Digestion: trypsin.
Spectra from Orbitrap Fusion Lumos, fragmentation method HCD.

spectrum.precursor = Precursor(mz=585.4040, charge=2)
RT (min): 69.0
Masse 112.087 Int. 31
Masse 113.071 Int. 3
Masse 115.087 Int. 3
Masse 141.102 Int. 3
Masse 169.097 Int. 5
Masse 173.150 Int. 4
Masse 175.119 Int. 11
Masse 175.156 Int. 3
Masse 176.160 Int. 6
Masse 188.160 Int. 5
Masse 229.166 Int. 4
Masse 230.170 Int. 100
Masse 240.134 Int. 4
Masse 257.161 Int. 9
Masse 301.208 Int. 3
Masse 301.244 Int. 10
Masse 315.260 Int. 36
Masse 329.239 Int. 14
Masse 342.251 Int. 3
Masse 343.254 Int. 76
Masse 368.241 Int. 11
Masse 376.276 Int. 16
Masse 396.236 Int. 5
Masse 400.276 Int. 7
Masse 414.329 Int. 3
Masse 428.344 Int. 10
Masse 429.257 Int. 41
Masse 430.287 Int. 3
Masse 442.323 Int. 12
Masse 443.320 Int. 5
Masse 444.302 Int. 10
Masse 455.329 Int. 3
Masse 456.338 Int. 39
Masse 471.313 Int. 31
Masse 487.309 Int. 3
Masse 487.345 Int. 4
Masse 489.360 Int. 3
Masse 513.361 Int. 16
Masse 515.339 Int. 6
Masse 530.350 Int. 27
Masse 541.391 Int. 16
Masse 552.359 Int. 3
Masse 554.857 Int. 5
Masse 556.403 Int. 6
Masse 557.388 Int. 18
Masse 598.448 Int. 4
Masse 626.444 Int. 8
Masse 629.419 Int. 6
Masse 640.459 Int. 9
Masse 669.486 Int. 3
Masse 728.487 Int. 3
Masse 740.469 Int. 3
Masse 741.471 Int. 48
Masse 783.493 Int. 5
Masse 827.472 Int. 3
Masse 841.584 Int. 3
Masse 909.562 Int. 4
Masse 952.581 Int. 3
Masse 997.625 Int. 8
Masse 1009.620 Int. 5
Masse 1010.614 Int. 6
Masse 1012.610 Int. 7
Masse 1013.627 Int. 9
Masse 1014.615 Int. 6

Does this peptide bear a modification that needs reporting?
Yes, modified as follows: a TMT 6/10/11-plex tag on the N-terminus and a TMT 6/10/11-plex tag on K7.

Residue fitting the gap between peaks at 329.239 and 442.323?
The spacing of 113.084 matches leucine or isoleucine (L/I), whose residue mass is 113.084.

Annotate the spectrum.
y1 +K(tmt): 376.276
y3 +PG: 530.350
y4 +V: 629.419
y5 +V: 728.487
b1 +(tmt)-V: 329.239
b2 +I: 442.323
b3 +V: 541.391
b4 +V: 640.459
a1: 301.244
a2: 414.329
tag ion: 230.170
b2 isotope: 443.320

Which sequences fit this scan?
(tmt)-VIVVPGK(tmt), high, 99%

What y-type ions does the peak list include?
y1, y3, y4 and y5.

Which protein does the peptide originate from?
Leucine--tRNA ligase (leuS, Q31LW9), residues 850 to 856 (shared; other genes: 1).

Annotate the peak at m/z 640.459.
The ion b4 gives the peak at m/z 640.459; it corresponds to the first 4 residues (VIVV), charge 1+.